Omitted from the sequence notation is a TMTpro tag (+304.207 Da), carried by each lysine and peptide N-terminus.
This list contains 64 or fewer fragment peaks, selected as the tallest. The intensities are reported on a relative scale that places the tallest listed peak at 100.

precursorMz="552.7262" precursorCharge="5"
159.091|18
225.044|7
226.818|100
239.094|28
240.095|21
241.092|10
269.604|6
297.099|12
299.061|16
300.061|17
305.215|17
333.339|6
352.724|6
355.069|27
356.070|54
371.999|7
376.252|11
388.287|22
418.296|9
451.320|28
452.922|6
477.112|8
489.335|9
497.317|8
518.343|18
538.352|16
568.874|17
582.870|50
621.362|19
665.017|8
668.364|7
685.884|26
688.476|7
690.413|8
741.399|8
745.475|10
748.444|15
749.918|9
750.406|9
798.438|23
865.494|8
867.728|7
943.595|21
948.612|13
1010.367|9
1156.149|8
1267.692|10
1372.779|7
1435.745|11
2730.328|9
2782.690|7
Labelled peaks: y1 451.320; y8²⁺ 621.362; y9²⁺ 685.884; y10²⁺ 749.918; y11²⁺ 798.438; b1 376.252; b2 489.335; b5²⁺ 582.870; y10-NH3²⁺ 741.399; immonium W 159.091; intact tag 305.215
Shortlist:
1. ALGWKPQETFESGIRK, 90%
Mods: only the fixed ones; Calculated monoisotopic mass: 2758.5952 Da; Precursor mass error: -0.2 ppm; Bond coverage: 7 of 15; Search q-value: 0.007; Observed mass: 2758.595 Da; Order taken from the database: G3-K5, T9-R15

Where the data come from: The peptides result from digestion with trypsin. The instrument in this experiment was Orbitrap Fusion Lumos.